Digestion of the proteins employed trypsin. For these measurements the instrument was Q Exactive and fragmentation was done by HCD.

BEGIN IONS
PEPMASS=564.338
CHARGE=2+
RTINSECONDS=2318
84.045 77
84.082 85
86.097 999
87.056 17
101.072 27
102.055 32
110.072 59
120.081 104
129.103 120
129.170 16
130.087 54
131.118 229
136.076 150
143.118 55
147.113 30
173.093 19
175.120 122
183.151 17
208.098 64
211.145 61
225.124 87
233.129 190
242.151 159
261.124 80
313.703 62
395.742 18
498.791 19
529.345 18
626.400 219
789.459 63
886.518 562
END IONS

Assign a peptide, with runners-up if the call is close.
IQPYPIIQR 0.99

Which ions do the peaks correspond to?
y1+ +R = 175.120; y4+ +IIQ = 529.345; y5+ +P = 626.400; y5++ = 313.703; y6+ +Y = 789.459; y7+ +P = 886.518; b2+ +IQ = 242.151; b2-NH3+ = 225.124; internal-PI-CO = 183.151; internal-PI = 211.145; internal-PY-CO = 233.129; internal-PY = 261.124; immonium Q-NH3 = 84.045; immonium L/I = 86.097; immonium Q = 101.072; immonium Y = 136.076